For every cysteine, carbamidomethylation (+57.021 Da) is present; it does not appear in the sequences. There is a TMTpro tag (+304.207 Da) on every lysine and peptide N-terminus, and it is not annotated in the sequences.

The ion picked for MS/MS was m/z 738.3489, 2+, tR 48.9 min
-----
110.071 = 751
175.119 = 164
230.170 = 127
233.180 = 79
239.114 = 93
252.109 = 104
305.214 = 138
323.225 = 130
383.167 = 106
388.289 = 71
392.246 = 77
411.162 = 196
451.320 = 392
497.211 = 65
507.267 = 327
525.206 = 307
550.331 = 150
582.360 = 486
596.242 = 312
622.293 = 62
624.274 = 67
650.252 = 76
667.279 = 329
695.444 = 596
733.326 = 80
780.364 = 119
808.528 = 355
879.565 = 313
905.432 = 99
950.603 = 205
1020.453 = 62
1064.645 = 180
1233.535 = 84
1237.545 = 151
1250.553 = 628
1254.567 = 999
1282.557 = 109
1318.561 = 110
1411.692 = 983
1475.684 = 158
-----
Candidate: SWM(ox)EDNAFR
Chance of being right: 0.90
Modifications: oxidation on M3
Chemical formula: C58[13C]7H95N15[15N]2O20S
Calculated mass: 1474.6836 Da
Error: -0.2 ppm
Backbone bonds with an ion: 4 of 8
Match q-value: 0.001
Species: Rattus norvegicus
Measured neutral mass: 1474.683 Da
Residues the ladder does not order: W2-E4, N6-F8
Annotated peaks: 175.12 -> y_1; 305.21 -> tag ion; 392.25 -> b_1; 507.27 -> y_4; 550.33 -> a_2; 622.29 -> y_5; 733.33 -> y_6-H2O; 905.43 -> b_5-CH4SO; 1020.45 -> y_8-CH4SO; 1475.68 -> p

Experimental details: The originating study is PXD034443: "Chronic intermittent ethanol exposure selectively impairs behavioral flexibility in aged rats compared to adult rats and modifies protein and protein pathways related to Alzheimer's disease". Species sampled: Rattus norvegicus. Experimental condition: material: hippocampus; time: aged (70 weeks old at start); tmt mix: ethanol gavage and water gavage rats; fraction: 19. Protease for the digest: trypsin. The instrument was Q Exactive HF.